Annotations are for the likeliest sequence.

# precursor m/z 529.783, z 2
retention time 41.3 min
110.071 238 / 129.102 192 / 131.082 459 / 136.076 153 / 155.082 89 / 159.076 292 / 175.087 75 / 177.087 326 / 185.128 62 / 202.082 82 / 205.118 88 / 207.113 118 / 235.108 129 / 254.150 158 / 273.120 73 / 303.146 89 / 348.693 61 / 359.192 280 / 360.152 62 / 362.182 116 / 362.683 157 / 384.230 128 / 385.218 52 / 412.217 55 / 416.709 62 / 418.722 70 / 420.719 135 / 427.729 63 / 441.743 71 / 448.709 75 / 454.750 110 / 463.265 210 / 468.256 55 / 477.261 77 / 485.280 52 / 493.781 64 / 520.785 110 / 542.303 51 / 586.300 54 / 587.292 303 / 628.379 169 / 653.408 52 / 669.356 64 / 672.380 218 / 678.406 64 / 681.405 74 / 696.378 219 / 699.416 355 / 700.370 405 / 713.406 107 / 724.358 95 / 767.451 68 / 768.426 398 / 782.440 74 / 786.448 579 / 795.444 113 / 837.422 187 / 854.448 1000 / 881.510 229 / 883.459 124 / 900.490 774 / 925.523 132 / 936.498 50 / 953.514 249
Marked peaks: 205.12 [y2 +VS], 359.19 [y4 +PG], 628.38 [y6 +RL], 699.42 [y7 +A], 786.45 [y8 +S], 900.49 [y9 +N], 159.08 [b2 +SA], 273.12 [b3 +N], 360.15 [b4 +S], 587.29 [b6 +AR], 700.37 [b7 +L], 854.45 [b9 +PG], 427.73 [b9^2+], 953.51 [b10 +V], 477.26 [b10^2+], 681.41 [y7-H2O], 385.22 [y8-NH3^2+], 883.46 [y9-NH3], 441.74 [y9-H2O^2+], 837.42 [b9-NH3], 418.72 [b9-H2O^2+], 936.50 [b10-NH3], 468.26 [b10-H2O^2+], 131.08 [a2], 672.38 [a7], 925.52 [a10], 155.08 [PG internal], 202.08 [NS internal], 254.15 [PGV internal]
Match: SANSARLPGVS
Assignment confidence: 99%
Molecular formula: C43H75N15O16; Calculated mass: 1057.5516 Da; Cleavages seen: 8 of 10; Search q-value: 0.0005; Observed mass: 1057.551 Da; Order not shown by the fragments: S1-A2, P8-G9

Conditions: The sample comes from Homo sapiens. Recorded for this sample: extract: HLA-I bound peptides (immunoprecipitation). The experiment did not involve protease digestion of the sample. These are HCD spectra acquired on Orbitrap Fusion Lumos.